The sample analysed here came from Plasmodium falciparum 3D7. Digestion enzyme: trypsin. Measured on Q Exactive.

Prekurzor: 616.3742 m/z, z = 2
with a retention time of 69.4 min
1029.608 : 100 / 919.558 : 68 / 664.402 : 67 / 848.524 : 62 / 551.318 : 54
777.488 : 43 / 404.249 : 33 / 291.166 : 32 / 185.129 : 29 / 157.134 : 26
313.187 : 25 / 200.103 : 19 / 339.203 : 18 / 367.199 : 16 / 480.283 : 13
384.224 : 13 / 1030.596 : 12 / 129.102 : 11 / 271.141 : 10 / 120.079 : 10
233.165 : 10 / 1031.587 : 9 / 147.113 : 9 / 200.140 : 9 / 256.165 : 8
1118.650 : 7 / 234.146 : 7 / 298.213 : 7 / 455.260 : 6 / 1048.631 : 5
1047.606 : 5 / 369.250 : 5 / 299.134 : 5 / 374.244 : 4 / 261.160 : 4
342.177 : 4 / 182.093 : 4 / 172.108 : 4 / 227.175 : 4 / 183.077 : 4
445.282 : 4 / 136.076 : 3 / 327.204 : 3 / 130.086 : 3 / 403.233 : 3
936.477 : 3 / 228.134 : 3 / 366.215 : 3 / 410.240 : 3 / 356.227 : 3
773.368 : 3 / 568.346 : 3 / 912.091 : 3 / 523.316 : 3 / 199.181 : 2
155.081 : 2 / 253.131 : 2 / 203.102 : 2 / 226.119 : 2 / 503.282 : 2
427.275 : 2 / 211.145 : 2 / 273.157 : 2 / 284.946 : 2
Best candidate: LAQAAILFIGSK (prob. 99%)
Modifications: none
Calculated mass: 1230.7336 Da
Precursor error: +0.2 ppm
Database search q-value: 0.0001
Protein: Calcium-dependent protein kinase 1 (CDPK1, P62344)
Protein positions: 356-367
Neutral mass: 1230.734 Da
Ions assigned: y(1)+ = 147.113, y(2)+ = 234.146, y(3)+ = 291.166, y(4)+ = 404.249, y(5)+ = 551.318, y(6)+ = 664.402, y(7)+ = 777.488, y(8)+ = 848.524, y(9)+ = 919.558, y(11)+ = 1118.650, b(2)+ = 185.129, b(3)+ = 313.187, b(4)+ = 384.224, b(5)+ = 455.260, b(6)+ = 568.346, y(1)-H2O+ = 129.102, y(1)-NH3+ = 130.086, y(3)-H2O+ = 273.157, y(10)-H2O+ = 1029.608, y(10)-NH3+ = 1030.596, b(4)-H2O+ = 366.215, b(4)-NH3+ = 367.199, a(2)+ = 157.134, a(4)+ = 356.227, int AQ-CO = 172.108, int IL-CO = 199.181, int AQ = 200.103, int IL = 227.175, int LF-CO = 233.165, int AAI = 256.165, int LF = 261.160, int AQA = 271.141, int AIL = 298.213, int AQAA = 342.177, int AAIL = 369.250, int ILF = 374.244, int AILF = 445.282, F immonium = 120.079